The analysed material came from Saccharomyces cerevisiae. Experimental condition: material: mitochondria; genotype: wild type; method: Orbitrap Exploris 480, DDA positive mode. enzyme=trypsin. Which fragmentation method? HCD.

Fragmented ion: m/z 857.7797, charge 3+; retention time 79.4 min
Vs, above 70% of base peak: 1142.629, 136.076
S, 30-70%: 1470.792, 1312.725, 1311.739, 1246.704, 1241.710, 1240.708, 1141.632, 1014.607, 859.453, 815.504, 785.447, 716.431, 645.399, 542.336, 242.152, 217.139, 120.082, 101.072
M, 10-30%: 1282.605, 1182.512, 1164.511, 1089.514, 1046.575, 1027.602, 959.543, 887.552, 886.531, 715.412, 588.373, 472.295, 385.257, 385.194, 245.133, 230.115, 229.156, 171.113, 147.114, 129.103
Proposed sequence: SIGPPDGGDGGAGGSVYIQAVAGLGSLAK [very likely]
Precursor mass error: +7.6 ppm; Explained intensity: 37%; Protein: GTPase MTG2, mitochondrial (MTG2, P38860); Residues whose order the peaks leave open: S1-S15, V16-I18, L24-A28
Fragment annotation:
mz,ion
101.072,Imm-Q
129.103,y1-H2O+
136.076,Imm-Y
147.114,y1+
242.152,internal AVA
588.373,y6+
645.399,y7+
716.431,y8+
815.504,y9+
886.531,y10+
1014.607,y11+
1164.511,b15-H2O+
1182.512,b15+